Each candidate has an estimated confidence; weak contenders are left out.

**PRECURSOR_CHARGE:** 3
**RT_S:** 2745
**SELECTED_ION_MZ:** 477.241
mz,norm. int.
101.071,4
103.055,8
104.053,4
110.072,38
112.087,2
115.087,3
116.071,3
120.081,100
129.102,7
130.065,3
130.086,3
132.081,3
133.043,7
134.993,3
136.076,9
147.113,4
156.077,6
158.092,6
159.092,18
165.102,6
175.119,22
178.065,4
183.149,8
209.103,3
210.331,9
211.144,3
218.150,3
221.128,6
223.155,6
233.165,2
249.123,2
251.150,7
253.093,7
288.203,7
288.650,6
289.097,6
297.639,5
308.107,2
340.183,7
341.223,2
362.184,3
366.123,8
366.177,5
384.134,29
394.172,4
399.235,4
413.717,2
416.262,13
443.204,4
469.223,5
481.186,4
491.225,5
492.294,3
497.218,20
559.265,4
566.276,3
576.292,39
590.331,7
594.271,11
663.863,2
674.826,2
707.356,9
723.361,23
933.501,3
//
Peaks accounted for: 120.081: Imm-F | 576.292: y4 | 110.072: Imm-H | 384.134: b3 | 723.361: y5 | 175.119: y1 | 497.218: b4 | 416.262: y3 | 594.271: b5 | 707.356: b6 | 183.149: internal LP-CO | 366.123: b3-H2O | 253.093: internal DH | 288.203: y2 | 133.043: Imm-C(cam) | 251.150: internal HL | 289.097: internal C(+57.02)Q | 223.155: internal HL-CO | 288.650: y4++ | 158.092: y1-NH3 | 469.223: a4 | 297.639: b5++ | 366.177: internal DHL | 104.053: Imm-M | 559.265: y4-NH3 | 399.235: y3-NH3 | 101.071: Imm-Q | 362.184: y5++ | 211.144: internal LP | 933.501: y7 | 566.276: a5 | 112.087: Imm-R-NH3 | 308.107: internal FC(+57.02)
Possible peptides: {"MDHLPIFC(+57.02)QLR": "99%"}
Calculated mass: 1428.7006 Da
Cleavages seen: 8 of 10
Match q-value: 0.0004
Source protein: Siroheme synthase (cysG, P0AEA9)
Taxon: Escherichia coli
Residues the ladder does not order: M1-H3

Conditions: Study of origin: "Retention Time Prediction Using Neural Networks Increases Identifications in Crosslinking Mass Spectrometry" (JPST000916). Material from Escherichia coli was analysed. Recorded for this sample: strain: K-12 BW25113; material: cell lysate (soluble high molecular weight proteome); treatment: crosslinked with disuccinimidyl suberate; extract: SEC fractions pooled, SCX and hSAX fractionation; fraction: SCX 18, hSAX 10. The proteins were cleaved with trypsin. Recorded on Q Exactive.